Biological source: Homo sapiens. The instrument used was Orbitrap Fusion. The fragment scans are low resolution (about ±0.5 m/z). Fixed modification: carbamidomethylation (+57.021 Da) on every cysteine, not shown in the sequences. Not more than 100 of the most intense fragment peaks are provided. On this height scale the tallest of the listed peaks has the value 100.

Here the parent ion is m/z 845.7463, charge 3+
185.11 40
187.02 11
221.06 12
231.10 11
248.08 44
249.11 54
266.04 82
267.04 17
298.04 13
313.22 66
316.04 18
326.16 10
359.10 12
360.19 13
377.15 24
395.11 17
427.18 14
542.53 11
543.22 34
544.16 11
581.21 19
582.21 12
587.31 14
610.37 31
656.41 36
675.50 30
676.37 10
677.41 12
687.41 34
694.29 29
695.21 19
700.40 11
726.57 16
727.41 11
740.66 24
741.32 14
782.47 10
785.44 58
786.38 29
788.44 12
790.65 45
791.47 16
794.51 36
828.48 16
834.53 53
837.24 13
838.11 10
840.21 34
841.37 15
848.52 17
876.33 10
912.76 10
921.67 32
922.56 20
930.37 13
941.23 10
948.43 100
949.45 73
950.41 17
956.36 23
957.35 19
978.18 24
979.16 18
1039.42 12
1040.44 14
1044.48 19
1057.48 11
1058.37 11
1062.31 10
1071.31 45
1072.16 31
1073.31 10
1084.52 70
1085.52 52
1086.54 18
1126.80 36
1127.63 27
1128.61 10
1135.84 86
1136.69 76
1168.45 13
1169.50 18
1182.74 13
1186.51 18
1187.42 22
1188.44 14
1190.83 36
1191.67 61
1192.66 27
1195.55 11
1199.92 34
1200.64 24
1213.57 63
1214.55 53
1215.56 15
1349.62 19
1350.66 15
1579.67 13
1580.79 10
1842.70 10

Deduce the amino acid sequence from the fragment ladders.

The precursor sits at m/z 845.7463 with charge 3+, so the neutral mass is 2534.217 Da.

y ladder as read from the C-terminus, with water plus a proton (19.018) as the base:
y ion 185.11: +166.09 = a gap that this step does not resolve
y ion 313.22: +128.11 = K/Q
y ion 543.22: +230.00 = a gap that could be D + D, or E + T, or M + V
y ion 656.41: +113.19 = L/I
y ion 785.44: +129.03 = E
y ion 948.43: +162.99 = Y
y ion 1084.52: +136.09 = a gap that this step does not resolve
y ion 1213.57: +129.05 = E
y ion 1349.62: +136.05 = a gap that this step does not resolve
y ion 1579.67: +230.05 = a gap that could be D + D, or E + T, or M + V
The gap from the last y ion to the whole peptide (MH+) is 955.55, which corresponds to a gap that this step does not resolve

From a start of one proton (1.007), the b ions read from the N-terminal end:
b2 266.04: +265.03 = a gap that could be H + K/Q
b3 395.11: +129.07 = E
b ion 581.21: +186.10 = a gap that could be W, or A + D, or E + G, or S + V
b ion 694.29: +113.08 = L/I
b ion 956.36: +262.07 = a gap that could be D + F, or D + M(+15.99), or M + M, or V + Y
b ion 1057.48: +101.12 = T
b ion 1186.51: +129.03 = E

Combined: [265.03]E[186.10]L[262.07]TE[136.05]E[136.09]YEL[230.00](K/Q)[166.09]. These steps give only the mass of each gap. L = Leu or Ile.

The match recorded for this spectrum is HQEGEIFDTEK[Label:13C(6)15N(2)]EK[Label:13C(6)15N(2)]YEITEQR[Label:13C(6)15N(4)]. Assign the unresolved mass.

265.03 = HQ (calculated 265.117)
186.10 = GE (calculated 186.064)
262.07 = FD (calculated 262.095)
136.05 = K[Label:13C(6)15N(2)] (calculated 136.109)
136.09 = K[Label:13C(6)15N(2)] (calculated 136.109)
230.00 = TE (calculated 230.090)
166.09 = R[Label:13C(6)15N(4)] (calculated 166.109)
Peptide mass: 2534.214 Da (calculated).

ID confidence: 99%
Assignments: 948.43 = y7, 1135.84 = y18²⁺, 266.04 = b2, 949.45 = y7+i, 1084.52 = y8, 313.22 = y2, 1213.57 = y9, 785.44 = y6, 249.11 = b2-NH3, 1214.55 = y9+i, 1085.52 = y8+i, 1071.31 = y17²⁺, 790.65 = y12²⁺, 248.08 = b2-H2O, 185.11 = y1, 656.41 = y5, 794.51 = b13²⁺, 1199.92 = y19²⁺, 543.22 = y4, 921.67 = y14²⁺, 675.50 = y10²⁺, 786.38 = y6+i, 694.29 = b6, 377.15 = b3-H2O, 978.18 = y15²⁺, 956.36 = b8, 1349.62 = y10, 581.21 = b5, 1186.51 = b10, 1169.50 = b10-NH3, 395.11 = b3, 726.57 = b12²⁺, 1350.66 = y10+i, 1040.44 = b9-NH3, 1579.67 = y12, 1168.45 = b10-H2O, 1039.42 = b9-H2O, 544.16 = y4+i, 1195.55 = y9-H2O, 1057.48 = b9, 1580.79 = y12+i